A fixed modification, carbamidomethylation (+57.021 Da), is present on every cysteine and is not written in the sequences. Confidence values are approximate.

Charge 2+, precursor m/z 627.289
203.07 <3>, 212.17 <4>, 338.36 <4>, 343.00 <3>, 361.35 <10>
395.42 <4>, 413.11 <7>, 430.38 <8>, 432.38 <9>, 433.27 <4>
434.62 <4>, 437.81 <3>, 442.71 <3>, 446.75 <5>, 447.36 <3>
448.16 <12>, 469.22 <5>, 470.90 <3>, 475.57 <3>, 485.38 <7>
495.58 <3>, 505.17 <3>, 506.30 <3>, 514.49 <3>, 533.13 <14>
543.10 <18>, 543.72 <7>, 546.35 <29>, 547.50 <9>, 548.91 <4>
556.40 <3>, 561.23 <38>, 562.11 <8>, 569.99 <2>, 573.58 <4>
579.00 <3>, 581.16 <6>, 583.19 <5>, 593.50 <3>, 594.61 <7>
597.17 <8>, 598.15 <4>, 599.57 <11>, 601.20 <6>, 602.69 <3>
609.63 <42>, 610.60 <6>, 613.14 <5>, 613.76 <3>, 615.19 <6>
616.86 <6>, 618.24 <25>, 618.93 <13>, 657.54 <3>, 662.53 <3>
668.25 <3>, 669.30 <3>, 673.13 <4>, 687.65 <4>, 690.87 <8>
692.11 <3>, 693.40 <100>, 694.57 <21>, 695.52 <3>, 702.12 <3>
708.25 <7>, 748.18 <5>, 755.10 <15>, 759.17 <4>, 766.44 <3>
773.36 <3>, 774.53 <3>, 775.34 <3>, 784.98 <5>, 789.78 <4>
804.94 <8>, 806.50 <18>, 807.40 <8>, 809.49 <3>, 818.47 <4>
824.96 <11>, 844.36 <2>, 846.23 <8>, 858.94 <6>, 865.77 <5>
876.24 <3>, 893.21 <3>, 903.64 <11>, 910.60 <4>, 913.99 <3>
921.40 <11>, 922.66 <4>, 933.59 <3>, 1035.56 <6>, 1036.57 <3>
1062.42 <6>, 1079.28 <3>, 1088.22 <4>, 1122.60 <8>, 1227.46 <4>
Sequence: MSNDIFNAWR
Probability correct: 99%
Formula: C55H80N16O16S | Cleavages seen: 8 of 9 | Order not shown by the fragments: W9-R10
Explained peaks:
| m/z | ion |
|---|---|
| 361.35 | y2 |
| 432.38 | y3 |
| 546.35 | y4 |
| 693.40 | y5 |
| 806.50 | y6 |
| 921.40 | y7 |
| 1035.56 | y8 |
| 1122.60 | y9 |
| 448.16 | b4 |
| 561.23 | b5 |
| 708.25 | b6 |
| 903.64 | y7-18 |
| 543.10 | b5-18 |
| 1062.42 | b9-17 |
| 618.24 | precursor-18^2+ |
| 547.50 | y4 M+1 |
| 562.11 | b5 M+1 |
| 694.57 | y5 M+1 |
| 807.40 | y6 M+1 |
| 1036.57 | y8 M+1 |

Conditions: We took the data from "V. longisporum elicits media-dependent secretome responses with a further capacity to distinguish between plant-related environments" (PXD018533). Organism(s): Verticillium longisporum. Supernatant proteins precipitated with TCA/acetone, separated by 12% SDS-PAGE, lanes cut into ten slices, in-gel trypsin digestion; C18 PepMap nano-LC with LTQ Velos Pro MS/MS; Proteome Discoverer Sequest/Mascot search, spectral counting. Experimental condition: strain: Vl43; material: culture supernatant (exoproteome); medium: simulated xylem medium; time: 4 days in test medium after 4 days pre-culture. Peptides were produced with trypsin as the protease. The measurements used LTQ Orbitrap Velos as the mass spectrometer and CID for fragmentation. Fragment tolerance: 0.5 m/z.